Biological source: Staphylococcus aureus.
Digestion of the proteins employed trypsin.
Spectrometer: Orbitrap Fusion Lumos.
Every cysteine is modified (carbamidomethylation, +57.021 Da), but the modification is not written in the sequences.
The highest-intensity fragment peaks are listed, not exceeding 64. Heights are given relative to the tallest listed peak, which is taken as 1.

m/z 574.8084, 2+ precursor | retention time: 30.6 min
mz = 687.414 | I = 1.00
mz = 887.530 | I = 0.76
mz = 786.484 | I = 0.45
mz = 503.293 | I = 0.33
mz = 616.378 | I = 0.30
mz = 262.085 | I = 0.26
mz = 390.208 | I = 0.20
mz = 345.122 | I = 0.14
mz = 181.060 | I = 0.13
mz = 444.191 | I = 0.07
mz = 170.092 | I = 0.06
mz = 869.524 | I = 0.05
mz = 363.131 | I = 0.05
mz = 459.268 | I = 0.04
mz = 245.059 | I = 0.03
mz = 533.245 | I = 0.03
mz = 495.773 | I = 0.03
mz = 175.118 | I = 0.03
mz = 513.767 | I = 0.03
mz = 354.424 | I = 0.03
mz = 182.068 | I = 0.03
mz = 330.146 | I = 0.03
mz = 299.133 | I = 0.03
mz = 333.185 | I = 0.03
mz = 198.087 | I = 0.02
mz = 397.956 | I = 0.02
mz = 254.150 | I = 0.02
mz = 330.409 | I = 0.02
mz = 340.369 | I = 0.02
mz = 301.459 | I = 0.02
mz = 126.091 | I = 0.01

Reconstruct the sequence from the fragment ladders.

For the precursor at m/z 574.8084 in charge state 2+, the neutral mass is 1147.602 Da.

From a start of water plus a proton (19.018), the y ions read from the C-terminal end:
y1 175.118: +156.100 = R
y3 333.185: +158.067 = a gap, perhaps A + S, or G + T
y4 390.208: +57.023 = G
y5 503.293: +113.085 = L/I
y6 616.378: +113.085 = L/I
y7 687.414: +71.036 = A
y8 786.484: +99.070 = V
y9 887.530: +101.046 = T
Spacing between the final y ion and MH+: 261.08 = a gap, perhaps C(+57.02) + T, or M(+15.99) + N

b ions in order from the N-terminus, measured from a proton (1.007):
b2 262.085: +261.078 = a gap, perhaps C(+57.02) + T, or M(+15.99) + N
b3 363.131: +101.046 = T
b5 533.245: +170.114 = a gap, perhaps A + V, or G + L/I

These singly charged ions give only part of the sequence: (261.078 Da)TVALLG(158.067 Da)R. Read L as L or I.

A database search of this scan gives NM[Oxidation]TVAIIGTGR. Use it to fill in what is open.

NM[Oxidation] weighs 261.078, for the gap of 261.078.
TG weighs 158.069, for the gap of 158.067.
Peptide mass: 1147.602 Da (calculated).

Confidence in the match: firm, 99%
Peaks accounted for:
y1 175.118
b2-64 198.087
b2-17 245.059
b2 262.085
b3-64 299.133
y3 333.185
b3-18 345.122
b3 363.131
y4 390.208
b4-18 444.191
y5 503.293
b5 533.245
y6 616.378
y7 687.414
y8 786.484
y9-18 869.524
y9 887.530